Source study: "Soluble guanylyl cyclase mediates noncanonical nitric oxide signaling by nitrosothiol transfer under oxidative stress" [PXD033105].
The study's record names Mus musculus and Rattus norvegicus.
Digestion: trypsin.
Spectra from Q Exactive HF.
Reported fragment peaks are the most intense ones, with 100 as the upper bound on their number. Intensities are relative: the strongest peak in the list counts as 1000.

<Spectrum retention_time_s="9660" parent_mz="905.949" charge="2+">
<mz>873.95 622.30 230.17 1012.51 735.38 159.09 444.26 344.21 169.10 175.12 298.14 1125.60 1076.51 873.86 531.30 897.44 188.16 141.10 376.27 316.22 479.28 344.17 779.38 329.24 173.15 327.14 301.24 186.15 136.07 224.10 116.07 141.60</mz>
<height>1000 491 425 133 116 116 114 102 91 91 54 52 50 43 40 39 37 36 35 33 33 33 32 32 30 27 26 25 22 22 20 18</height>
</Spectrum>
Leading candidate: [TMT6plex]-NYDIPAEM[Oxidation]TGLWR
Probability: 0.99
Chemical formula: C78[13C]4H124N19[15N]O24S
Share of listed intensity explained: 84%
Stretches of unproven order: Y2-D3, P5-E7, M8-T9, G10-W12
What each peak is: 175.12: y1 +R | 531.30: y4 +GLW | 779.38: y6 +M[Oxidation]T | 1076.51: y9 +PAE | 344.21: b1 +[TMT6plex]-N | 622.30: b3 +YD | 735.38: b4 +I | 344.17: y2-NH3 | 1012.51: y9-CH4SO | 1125.60: y10-CH4SO | 316.22: a1 | 479.28: a2 | 873.95: prec-CH4SO++ | 897.44: prec-NH3++ | 298.14: int. PAE | 136.07: Imm-Y | 159.09: Imm-W | 230.17: cleaved tag